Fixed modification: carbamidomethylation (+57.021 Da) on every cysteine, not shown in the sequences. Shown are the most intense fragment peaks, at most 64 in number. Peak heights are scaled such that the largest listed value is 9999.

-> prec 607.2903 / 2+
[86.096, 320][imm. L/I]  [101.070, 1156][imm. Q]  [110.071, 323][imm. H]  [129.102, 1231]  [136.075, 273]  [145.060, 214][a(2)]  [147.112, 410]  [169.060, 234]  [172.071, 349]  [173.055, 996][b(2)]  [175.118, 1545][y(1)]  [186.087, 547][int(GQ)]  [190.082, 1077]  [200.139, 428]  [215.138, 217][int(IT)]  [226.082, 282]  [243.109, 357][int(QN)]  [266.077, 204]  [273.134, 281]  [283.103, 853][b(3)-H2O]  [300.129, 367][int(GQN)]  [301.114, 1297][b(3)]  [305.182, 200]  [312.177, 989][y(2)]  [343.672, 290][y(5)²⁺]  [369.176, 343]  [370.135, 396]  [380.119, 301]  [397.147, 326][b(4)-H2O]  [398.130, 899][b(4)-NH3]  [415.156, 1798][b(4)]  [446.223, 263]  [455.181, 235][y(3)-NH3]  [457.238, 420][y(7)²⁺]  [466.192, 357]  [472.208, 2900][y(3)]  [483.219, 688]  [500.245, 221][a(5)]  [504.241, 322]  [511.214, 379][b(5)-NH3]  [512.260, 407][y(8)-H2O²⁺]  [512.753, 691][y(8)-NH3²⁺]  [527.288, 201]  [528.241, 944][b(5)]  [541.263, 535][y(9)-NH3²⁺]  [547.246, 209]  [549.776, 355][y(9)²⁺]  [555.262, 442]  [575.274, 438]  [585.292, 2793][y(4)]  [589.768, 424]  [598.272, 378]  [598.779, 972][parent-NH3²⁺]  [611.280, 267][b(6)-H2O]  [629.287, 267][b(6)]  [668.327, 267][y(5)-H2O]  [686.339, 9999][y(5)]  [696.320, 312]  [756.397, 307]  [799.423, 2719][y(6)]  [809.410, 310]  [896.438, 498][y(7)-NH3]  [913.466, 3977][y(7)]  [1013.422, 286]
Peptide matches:
#1 DGQNITICHR 99%
Modified residues: only the fixed ones; Monoisotopic mass: 1212.5670 Da; Backbone bonds with an ion: 9 of 9; Measured neutral mass: 1212.566 Da

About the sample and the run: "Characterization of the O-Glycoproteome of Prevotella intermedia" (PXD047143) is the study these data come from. Sample organism: Prevotella intermedia ATCC 25611 = DSM 20706. The sample: strain: ATCC 25611. The protease used was trypsin. Data were collected on Orbitrap Fusion Lumos.